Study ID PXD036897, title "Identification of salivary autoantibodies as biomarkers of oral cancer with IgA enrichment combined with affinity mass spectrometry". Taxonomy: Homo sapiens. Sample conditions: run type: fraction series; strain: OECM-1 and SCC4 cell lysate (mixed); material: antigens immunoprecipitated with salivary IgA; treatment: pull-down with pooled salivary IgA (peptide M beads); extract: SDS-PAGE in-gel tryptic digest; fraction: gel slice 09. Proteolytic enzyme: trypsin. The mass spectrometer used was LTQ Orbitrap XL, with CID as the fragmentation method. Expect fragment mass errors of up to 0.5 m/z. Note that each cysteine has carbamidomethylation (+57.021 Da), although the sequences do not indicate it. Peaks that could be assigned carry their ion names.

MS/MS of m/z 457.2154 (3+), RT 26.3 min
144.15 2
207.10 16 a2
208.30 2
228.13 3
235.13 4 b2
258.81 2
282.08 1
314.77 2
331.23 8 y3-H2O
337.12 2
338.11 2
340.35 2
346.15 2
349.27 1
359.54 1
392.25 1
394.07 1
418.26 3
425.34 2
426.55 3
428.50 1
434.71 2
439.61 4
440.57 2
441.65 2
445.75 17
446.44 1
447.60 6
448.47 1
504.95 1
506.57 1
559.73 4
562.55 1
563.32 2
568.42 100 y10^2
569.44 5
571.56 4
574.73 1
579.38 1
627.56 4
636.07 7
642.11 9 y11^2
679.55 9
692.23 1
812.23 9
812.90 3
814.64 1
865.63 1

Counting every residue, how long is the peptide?
Residue count: 12.

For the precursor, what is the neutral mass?
1368.624 Da. Working: subtract the proton mass 1.00728 from the m/z, then multiply by 3.

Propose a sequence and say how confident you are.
{"SFQQSSLSRDSQ": "85%"}

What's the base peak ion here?
The ion y10^2 accounts for m/z 568.42: the last 10 residues (QQSSLSRDSQ), charge 2+.

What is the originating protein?
Matrin-3 (MATR3, P43243), residues 4 to 15.

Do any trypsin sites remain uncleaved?
Missed cleavages: 1; C-terminal to R9.

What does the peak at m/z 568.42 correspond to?
The peak at m/z 568.42 is y10^2: the last 10 residues (QQSSLSRDSQ), charge 2+.